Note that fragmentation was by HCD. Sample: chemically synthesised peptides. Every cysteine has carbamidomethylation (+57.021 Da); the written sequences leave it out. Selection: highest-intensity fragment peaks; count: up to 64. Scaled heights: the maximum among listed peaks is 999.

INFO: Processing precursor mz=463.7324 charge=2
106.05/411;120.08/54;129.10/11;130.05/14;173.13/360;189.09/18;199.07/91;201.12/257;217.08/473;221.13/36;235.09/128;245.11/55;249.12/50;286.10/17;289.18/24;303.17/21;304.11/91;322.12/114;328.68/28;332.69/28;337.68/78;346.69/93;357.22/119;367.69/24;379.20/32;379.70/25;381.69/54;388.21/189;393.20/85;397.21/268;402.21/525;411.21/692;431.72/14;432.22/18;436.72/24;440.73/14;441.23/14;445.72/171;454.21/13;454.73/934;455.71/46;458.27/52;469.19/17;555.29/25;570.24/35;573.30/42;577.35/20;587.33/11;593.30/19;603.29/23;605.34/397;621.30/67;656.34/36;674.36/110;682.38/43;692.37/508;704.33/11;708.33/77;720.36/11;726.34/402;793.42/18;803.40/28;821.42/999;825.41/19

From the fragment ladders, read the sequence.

The precursor ion at m/z 463.7324 carries charge 2+, so its neutral mass is 925.450 Da.

y ladder, read from the C-terminal end, beginning with water plus a proton (19.018):
y1 106.05: +87.03 = S
y2 235.09: +129.04 = E
y3 322.12: +87.03 = S
y4 469.19: +147.07 = F
y5 570.24: +101.05 = T
y6 726.34: +156.10 = R
y7 825.41: +99.07 = V
Spacing between the final y ion and MH+: 101.05 = T

The b ions, taken from the N-terminus, build up from a proton (1.007):
b2 201.12: +200.11 = a gap that fits L/I + S, or T + V (order open)
b3 357.22: +156.10 = R
b4 458.27: +101.05 = T
b5 605.34: +147.07 = F
b6 692.37: +87.03 = S
b7 821.42: +129.05 = E
Final b -> MH+ less water: 87.03 = S

So the match is TVRTFSES, and its mass works out to 925.451 Da.

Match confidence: near certain
Assigned peaks: 106.05 = y1; 120.08 = F immonium; 173.13 = a2; 201.12 = b2; 217.08 = y2-18; 221.13 = b4-17^2; 235.09 = y2; 249.12 = TF internal; 303.17 = b5^2; 304.11 = y3-18; 322.12 = y3; 337.68 = b6-18^2; 346.69 = b6^2; 357.22 = b3; 402.21 = b7-18^2; 411.21 = b7^2; 454.73 = p-18^2; 458.27 = b4; 469.19 = y4; 570.24 = y5; 577.35 = a5; 587.33 = b5-18; 605.34 = b5; 674.36 = b6-18; 692.37 = b6; 708.33 = y6-18; 726.34 = y6; 793.42 = a7; 803.40 = b7-18; 821.42 = b7; 825.41 = y7